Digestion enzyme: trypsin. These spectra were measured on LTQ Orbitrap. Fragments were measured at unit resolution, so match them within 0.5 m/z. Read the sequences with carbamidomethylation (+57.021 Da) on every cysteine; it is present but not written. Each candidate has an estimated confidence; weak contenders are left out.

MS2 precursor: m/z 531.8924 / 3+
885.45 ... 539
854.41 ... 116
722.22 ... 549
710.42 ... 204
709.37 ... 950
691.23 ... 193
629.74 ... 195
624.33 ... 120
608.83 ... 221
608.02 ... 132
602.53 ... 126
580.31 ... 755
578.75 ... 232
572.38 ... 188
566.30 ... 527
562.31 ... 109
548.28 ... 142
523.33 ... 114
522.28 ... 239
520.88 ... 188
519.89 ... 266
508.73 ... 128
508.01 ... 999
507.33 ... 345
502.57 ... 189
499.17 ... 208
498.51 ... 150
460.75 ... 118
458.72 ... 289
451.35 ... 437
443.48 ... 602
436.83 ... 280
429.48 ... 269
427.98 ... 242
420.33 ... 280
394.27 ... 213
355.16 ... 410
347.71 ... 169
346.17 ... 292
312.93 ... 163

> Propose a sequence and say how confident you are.
S(ph)RLGDLYEEEM(ox)R
Reliability: 0.99
Close rivals: none found

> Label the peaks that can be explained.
[(451.35, "y3"), (580.31, "y4"), (709.37, "y5"), (355.16, "y5 2+"), (436.83, "y6 2+"), (722.22, "b6"), (885.45, "b7"), (443.48, "b7 2+"), (508.01, "b8 2+"), (572.38, "b9 2+"), (562.31, "y4-H2O"), (691.23, "y5-H2O"), (624.33, "b6-H3PO4"), (312.93, "b6-H3PO4 2+"), (394.27, "b7-H3PO4 2+"), (458.72, "b8-H3PO4 2+")]